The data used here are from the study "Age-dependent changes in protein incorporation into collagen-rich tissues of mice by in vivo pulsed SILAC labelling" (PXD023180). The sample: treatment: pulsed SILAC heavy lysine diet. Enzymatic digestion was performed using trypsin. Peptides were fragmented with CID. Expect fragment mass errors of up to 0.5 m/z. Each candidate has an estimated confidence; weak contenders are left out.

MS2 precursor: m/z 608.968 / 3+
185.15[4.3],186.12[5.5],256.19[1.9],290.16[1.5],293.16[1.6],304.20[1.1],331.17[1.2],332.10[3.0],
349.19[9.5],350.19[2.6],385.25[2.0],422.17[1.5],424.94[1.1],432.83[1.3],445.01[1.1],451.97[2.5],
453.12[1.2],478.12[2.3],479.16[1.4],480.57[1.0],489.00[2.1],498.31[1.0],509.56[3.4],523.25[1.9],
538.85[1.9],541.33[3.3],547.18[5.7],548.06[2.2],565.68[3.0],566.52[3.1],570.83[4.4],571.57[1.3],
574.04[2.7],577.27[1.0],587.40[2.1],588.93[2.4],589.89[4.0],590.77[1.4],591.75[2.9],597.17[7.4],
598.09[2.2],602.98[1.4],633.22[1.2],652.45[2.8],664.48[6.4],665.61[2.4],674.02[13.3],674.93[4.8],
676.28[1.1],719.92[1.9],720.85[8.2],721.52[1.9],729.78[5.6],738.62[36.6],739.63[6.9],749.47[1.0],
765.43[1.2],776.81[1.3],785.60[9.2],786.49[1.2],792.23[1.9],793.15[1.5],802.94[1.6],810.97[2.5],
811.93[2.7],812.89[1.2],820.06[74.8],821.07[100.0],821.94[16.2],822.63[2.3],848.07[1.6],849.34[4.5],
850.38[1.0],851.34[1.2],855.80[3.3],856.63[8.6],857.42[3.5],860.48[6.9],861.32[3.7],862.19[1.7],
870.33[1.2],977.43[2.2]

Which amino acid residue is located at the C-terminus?
Lysine, i.e. K.

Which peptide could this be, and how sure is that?
LAAELNHVQESMEGYK(+6)
Conf.: 0.99

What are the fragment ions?
b(2) (185.15), y(11)(2+) (664.48), y(12)(2+) (720.85), y(13)(2+) (785.60), y(14)(2+) (821.07), y(7) (849.34), y(7)+i (850.38), y(15)(2+) (856.63), y(8) (977.43)

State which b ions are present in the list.
b2.

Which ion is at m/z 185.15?
The identity of the m/z 185.15 peak is b(2): the first 2 residues (LA), charge 1+.

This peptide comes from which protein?
Keratin, type II cuticular 87 (Krt87, Q6IMF0), residues 181 to 196.

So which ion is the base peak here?
m/z 821.07 corresponds to y(14)(2+), i.e. the last 14 residues (AELNHVQESMEGYK), charge 2+.